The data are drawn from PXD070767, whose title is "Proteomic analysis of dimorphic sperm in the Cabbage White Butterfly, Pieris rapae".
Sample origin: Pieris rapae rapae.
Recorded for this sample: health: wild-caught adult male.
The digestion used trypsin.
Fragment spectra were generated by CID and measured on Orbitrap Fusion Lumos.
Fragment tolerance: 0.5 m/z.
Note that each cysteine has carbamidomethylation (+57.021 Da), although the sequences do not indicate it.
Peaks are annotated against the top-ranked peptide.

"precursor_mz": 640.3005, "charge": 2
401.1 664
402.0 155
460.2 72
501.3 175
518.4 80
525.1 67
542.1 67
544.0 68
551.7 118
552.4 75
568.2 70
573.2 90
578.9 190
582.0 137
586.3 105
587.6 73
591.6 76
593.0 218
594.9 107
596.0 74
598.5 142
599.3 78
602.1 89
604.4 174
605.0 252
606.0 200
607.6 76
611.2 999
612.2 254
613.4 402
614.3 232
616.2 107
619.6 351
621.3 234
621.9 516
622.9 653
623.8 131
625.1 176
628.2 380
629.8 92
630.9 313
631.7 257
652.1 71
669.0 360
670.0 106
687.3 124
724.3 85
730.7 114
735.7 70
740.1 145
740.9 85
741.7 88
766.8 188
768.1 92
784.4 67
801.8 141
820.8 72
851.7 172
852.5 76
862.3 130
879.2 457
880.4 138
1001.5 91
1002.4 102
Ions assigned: {"y3": 401.1, "y3 isotope": 402.0, "y8++": 501.3, "y5": 611.2, "y5 isotope": 612.2, "p-H2O++": 630.9, "b5-NH3": 652.1, "b5": 669.0, "b5 isotope": 670.0, "b7-NH3": 862.3, "b7": 879.2, "b7 isotope": 880.4, "y8": 1001.5}
Match: YDFNEPIPER
How sure: secure, 98%
Mass error: -1.3 ppm
Matched intensity: 33%
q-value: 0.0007